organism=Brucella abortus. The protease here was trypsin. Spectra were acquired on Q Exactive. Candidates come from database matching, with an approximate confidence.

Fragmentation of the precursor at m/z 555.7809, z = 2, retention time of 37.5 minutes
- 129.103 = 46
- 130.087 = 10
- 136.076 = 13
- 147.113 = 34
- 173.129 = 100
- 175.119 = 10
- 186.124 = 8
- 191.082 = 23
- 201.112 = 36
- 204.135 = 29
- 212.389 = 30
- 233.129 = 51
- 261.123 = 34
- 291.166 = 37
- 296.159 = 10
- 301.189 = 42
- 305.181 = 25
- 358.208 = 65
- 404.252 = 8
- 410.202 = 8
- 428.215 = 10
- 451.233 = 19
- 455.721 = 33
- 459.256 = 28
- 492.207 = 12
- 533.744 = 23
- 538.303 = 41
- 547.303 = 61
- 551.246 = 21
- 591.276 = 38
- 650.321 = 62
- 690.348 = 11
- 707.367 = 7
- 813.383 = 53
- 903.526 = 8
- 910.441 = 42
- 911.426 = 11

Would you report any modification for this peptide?
Negative.

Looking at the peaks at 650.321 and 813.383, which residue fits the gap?
Difference 163.062, in line with tyrosine (Y) (residue mass 163.063).

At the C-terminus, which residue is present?
Lysine, symbol K.

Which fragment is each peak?
129.103 y1-H2O; 130.087 y1-NH3; 136.076 imm(Y); 147.113 y1; 173.129 a2; 305.181 y3; 455.721 y8^2; 551.246 y5; 650.321 y6; 813.383 y7; 910.441 y8

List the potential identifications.
TVPYVMDGTK
Match confidence: confident, 99%

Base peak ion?
The peak at m/z 173.129 is assigned to a2, which represents the first 2 residues (TV), charge 1+, minus CO.